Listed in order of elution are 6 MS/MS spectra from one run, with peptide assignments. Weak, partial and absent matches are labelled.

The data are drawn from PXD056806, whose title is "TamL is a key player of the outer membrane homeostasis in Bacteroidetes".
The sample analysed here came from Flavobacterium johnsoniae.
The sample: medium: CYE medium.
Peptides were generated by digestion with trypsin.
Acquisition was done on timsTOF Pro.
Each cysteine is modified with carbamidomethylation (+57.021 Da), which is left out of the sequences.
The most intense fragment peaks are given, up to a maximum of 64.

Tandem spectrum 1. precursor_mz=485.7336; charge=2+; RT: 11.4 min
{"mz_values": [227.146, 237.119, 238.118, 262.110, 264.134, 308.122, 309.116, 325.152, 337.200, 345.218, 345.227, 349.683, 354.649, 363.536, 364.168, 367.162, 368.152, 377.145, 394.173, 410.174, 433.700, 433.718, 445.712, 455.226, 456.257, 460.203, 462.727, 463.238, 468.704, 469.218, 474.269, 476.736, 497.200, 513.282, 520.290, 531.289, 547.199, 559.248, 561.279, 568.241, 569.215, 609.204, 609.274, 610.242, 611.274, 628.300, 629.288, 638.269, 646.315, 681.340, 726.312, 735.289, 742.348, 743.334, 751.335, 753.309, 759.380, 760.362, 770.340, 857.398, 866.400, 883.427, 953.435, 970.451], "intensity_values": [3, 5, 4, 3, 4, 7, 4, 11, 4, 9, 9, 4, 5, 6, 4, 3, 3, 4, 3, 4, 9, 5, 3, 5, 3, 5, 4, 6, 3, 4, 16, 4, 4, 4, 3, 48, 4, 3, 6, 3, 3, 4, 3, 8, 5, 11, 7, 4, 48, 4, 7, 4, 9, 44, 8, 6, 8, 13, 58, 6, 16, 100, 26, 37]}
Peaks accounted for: y3 +AVR 345.227, y4 +E 474.269, y5 +G 531.289, y6 +D 646.315, y7 +N 760.362, b3 +N[-17.0265]IN 325.152, b5 +DG 497.200, y4-H2O 456.257, y5-H2O 513.282, y6-H2O 628.300, y6-NH3 629.288, y7-H2O 742.348, y7-NH3 743.334, b3-NH3 308.122, parent-H2O(2+) 476.736
Putative peptide: N[-17.0265]INDGEAVR - 55%; or NIN[-17.0265]DGEAVR - 15%
Localization is not certain.

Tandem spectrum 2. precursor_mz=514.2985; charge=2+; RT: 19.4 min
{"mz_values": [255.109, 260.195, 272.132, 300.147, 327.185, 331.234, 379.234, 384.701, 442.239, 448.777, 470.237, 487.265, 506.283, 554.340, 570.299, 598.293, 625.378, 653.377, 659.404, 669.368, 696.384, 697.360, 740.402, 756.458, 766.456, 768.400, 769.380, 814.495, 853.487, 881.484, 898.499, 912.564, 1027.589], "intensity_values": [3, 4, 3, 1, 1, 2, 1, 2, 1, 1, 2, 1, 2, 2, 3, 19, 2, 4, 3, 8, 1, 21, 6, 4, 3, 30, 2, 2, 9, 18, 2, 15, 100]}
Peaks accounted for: y2 +LK 260.195, y3 +A 331.234, y6 +TQV 659.404, y7 +P 756.458, y8 +R 912.564, b2 +DR 272.132, b4 +PT 470.237, b5 +Q 598.293, b6 +V 697.360, b7 +A 768.400, b7(2+) 384.701, b8 +L 881.484, b2-NH3 255.109, a4 442.239, a5 570.299, a6 669.368, a7 740.402, a8 853.487, parent 1027.589
Putative peptide: DRPTQVALK - 80%; or DRPTQVAIK - 15%
Leucine and isoleucine cannot be told apart here.

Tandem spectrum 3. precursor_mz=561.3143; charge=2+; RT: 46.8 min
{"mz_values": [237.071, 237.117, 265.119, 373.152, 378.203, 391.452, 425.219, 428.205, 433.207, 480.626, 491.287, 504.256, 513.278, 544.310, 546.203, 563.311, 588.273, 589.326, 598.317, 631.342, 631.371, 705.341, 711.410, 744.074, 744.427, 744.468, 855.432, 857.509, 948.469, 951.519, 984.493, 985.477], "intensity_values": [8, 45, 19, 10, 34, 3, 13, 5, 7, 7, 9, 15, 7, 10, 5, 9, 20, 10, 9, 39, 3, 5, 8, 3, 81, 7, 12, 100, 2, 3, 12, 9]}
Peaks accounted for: y6 631.342, y7 +I 744.427, y8 +I 857.509, b2 +TY 265.119, b3 +I 378.203, b4 +I 491.287, b5-H2O 544.310
Putative peptide: TYIIAQN[+0.9840]GLK - 60%; or TYIIAQ[+0.9840]NGLK - 10%
Localization is not certain.

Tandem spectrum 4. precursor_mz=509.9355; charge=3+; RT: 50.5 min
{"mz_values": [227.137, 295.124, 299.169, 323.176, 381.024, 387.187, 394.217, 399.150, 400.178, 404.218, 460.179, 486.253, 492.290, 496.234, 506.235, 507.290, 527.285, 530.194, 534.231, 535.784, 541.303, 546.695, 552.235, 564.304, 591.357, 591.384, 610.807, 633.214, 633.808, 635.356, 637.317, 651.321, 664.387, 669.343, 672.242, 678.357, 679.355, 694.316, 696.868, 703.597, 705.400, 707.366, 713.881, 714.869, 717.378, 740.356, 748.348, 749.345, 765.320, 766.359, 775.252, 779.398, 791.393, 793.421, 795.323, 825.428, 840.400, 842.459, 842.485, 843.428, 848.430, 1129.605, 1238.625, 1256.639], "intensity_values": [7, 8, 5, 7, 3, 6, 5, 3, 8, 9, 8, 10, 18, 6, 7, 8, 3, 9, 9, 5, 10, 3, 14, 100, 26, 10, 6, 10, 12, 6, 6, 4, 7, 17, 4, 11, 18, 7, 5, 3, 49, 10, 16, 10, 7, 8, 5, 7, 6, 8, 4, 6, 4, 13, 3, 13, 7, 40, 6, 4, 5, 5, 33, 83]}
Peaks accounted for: y4 492.290, y5 +V 591.357, y6 +N 705.400, y7 +H 842.459, y10(2+) +N[+0.9840]GL 564.304, y11 +E 1256.639, y12(2+) +V 678.357, y13(2+) +A 713.881, y7-NH3 825.428, y11-H2O 1238.625, y12-H2O(2+) 669.343
Putative peptide: TAVEN[+0.9840]GLHNVAFVR - 95%
Modifications: deamidation on N5 | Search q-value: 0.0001 | Order not fixed by the main ion series: N5-L7, A11-R14

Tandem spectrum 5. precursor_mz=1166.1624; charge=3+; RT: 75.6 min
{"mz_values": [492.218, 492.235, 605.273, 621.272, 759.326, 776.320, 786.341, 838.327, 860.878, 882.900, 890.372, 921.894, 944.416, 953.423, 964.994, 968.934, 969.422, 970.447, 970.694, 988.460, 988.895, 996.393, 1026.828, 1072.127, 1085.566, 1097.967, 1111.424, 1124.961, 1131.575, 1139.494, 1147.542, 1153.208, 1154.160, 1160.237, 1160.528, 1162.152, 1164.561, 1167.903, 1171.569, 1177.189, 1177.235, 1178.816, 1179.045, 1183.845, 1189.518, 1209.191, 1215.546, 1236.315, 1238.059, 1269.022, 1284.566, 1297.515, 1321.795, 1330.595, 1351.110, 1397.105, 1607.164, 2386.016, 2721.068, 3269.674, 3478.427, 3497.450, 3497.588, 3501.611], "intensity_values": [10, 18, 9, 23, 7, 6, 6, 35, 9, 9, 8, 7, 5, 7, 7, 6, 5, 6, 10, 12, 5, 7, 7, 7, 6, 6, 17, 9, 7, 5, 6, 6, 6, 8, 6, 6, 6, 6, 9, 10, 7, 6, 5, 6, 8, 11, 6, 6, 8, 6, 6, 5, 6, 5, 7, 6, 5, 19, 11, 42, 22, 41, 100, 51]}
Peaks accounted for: y4 492.235, y5 +E 621.272, y7 +GC 838.327, y9 +CI 1111.424, y10 +W 1297.515, y16(2+) 996.393, y19(2+) +GSI 1124.961, b8-NH3 759.326, b10-H2O 944.416
Putative peptide: GDIGNFTADANGNGSITFTTDEWCIGCEDETK isolated at M+1 - 40%; or GDIGNFTADANGN[+0.9840]GSITFTTDEWCIGCEDETK - 10%; or GDIGNFTADAN[+0.9840]GNGSITFTTDEWCIGCEDETK - 10%
The 1 Da shift has two readings: isotope or deamidation.

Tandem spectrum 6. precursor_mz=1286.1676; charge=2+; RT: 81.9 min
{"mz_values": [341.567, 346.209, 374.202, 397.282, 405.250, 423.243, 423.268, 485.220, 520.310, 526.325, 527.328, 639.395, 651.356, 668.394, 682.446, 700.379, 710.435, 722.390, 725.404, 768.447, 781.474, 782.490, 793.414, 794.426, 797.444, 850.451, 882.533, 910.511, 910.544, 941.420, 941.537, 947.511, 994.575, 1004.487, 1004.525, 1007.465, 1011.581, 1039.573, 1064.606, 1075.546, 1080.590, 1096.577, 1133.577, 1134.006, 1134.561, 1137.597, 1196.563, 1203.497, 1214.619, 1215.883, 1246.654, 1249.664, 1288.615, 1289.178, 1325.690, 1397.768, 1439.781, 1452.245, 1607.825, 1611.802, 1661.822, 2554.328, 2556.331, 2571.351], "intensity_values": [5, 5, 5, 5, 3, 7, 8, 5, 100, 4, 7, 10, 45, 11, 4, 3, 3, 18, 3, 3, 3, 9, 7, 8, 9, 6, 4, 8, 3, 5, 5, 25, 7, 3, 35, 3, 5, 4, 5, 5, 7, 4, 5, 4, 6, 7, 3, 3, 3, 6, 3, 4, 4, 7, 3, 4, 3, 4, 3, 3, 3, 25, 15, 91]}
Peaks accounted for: y3 +YLK 423.268, y4 +P 520.310, y5 +M 651.356, y6 +A 722.390, y7 +A 793.414, y8 +G 850.451, y9 +P 947.511, y10 +G 1004.525, y11 +E 1133.577, y12 +L 1246.654, y16 1661.822, b5 526.325, b7 +IA 710.435, b8 +A 781.474, b9 +E 910.511, b10 +T 1011.581, b13 +ANE 1325.690, y3-H2O 405.250, b11-H2O 1064.606, b16-NH3 1607.825, a7 682.446, a9 882.533, parent 2571.351
Putative peptide: AEVLLIAAETANELEGPGAAMPYLK - 99%
Modifications: none | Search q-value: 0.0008 | Order not fixed by the main ion series: A1-L5, I6-A7, A11-E13, Y23-K25